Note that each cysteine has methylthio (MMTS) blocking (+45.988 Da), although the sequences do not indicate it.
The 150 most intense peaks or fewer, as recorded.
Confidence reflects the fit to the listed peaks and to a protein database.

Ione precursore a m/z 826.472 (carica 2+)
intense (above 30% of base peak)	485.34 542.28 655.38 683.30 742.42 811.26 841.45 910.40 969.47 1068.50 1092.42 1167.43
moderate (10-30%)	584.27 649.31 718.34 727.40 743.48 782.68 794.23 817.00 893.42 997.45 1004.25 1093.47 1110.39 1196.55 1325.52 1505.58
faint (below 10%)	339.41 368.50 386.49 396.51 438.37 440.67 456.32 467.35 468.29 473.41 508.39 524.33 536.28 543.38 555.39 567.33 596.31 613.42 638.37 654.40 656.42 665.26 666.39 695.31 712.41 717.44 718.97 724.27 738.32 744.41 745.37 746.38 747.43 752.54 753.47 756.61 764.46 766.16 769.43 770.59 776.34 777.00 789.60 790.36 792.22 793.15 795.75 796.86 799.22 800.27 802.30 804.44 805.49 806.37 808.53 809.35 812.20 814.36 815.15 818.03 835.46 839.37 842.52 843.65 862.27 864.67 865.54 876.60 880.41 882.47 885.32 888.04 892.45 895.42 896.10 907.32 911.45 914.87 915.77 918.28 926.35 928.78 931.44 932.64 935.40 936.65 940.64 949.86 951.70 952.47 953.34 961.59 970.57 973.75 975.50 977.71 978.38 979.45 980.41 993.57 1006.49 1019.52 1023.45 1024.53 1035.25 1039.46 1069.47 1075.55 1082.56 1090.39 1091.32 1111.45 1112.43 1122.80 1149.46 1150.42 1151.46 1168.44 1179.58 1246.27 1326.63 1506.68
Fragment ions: 456.32 -> b4 | 485.34 -> y4 or y9++ | 542.28 -> y5 | 543.38 -> y5 isotope | 584.27 -> b5 | 655.38 -> y6 | 656.42 -> y6 isotope | 665.26 -> b6-H2O | 683.30 -> b6 | 718.34 -> y13-H2O++ | 727.40 -> y13++ | 742.42 -> y7 | 743.48 -> y7 isotope | 794.23 -> b7-NH3 | 811.26 -> b7 | 812.20 -> b7 isotope | 841.45 -> y8 | 842.52 -> y8 isotope | 892.45 -> b8-H2O | 893.42 -> b8-NH3 | 910.40 -> b8 | 911.45 -> b8 isotope | 969.47 -> y9 | 970.57 -> y9 isotope | 997.45 -> b9 | 1068.50 -> y10 | 1069.47 -> y10 isotope | 1092.42 -> b10-H2O | 1110.39 -> b10 | 1111.45 -> b10 isotope | 1150.42 -> b11-NH3 | 1151.46 -> b11-NH3 isotope | 1167.43 -> b11 | 1168.44 -> b11 isotope | 1196.55 -> y11 | 1325.52 -> y12 | 1326.63 -> y12 isotope | 1505.58 -> b14 | 1506.68 -> b14 isotope
Putative IDs: {"VVQEQVQVSLGPQIK": "secure"}
PTMs: none; Molecular formula: C73H126N20O23; Theoretical neutral mass: 1650.9305 Da; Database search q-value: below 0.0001; Protein match: 40S ribosomal protein S14 (BEMITA_LOCUS5556, A0A7S5HG86); Residues: 8-22

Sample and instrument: The sample was prepared from Bemisia tabaci. Proteins were cut into peptides with trypsin. The data come from LTQ Orbitrap Velos. Expect fragment mass errors of up to 0.5 m/z.